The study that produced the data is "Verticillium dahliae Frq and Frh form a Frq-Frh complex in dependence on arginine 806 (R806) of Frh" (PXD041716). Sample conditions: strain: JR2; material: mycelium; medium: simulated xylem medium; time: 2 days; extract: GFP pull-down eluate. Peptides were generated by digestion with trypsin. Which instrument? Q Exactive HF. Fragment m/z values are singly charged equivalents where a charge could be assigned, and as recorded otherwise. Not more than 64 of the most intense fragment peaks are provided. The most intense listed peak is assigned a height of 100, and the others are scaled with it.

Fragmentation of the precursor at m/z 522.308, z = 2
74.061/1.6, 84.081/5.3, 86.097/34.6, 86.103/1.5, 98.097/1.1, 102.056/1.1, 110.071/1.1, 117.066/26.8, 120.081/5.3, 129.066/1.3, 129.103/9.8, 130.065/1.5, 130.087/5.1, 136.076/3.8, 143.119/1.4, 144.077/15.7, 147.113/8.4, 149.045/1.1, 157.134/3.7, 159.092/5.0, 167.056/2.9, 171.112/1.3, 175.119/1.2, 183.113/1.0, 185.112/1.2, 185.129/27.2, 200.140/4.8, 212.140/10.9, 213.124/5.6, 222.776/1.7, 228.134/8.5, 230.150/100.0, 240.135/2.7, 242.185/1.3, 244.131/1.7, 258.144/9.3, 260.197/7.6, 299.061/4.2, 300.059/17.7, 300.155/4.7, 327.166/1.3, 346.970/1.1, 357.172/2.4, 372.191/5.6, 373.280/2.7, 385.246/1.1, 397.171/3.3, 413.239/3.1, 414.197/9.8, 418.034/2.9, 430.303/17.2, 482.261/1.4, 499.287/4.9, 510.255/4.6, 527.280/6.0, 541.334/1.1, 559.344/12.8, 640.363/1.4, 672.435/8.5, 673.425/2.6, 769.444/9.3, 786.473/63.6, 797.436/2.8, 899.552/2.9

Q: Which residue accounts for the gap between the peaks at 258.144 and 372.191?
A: The gap equals 114.047 and corresponds to asparagine (N), which has a residue mass of 114.043.

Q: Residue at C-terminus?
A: That is lysine (K).

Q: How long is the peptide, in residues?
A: A total of 9 residues.

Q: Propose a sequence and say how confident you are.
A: [Carbamidomethyl]-SINLEGLLK (0.85) or other (0.15)

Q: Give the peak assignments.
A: 147.113 y1, 260.197 y2, 373.280 y3, 430.303 y4, 559.344 y5, 672.435 y6, 786.473 y7, 899.552 y8, 258.144 b2, 372.191 b3, 129.103 y1-18, 130.087 y1-17, 242.185 y2-18, 541.334 y5-18, 769.444 y7-17, 240.135 b2-18, 117.066 a1, 230.150 a2, 143.119 GL-28 internal, 171.112 GL internal, 200.140 IN-28 internal, 228.134 IN internal, 300.155 LEG internal, 413.239 LEGL internal, 414.197 NLEG internal, 84.081 imm. K-17, 86.097 imm. L/I, 102.056 imm. E

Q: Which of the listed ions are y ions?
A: y1, y2, y3, y4, y5, y6, y7 and y8.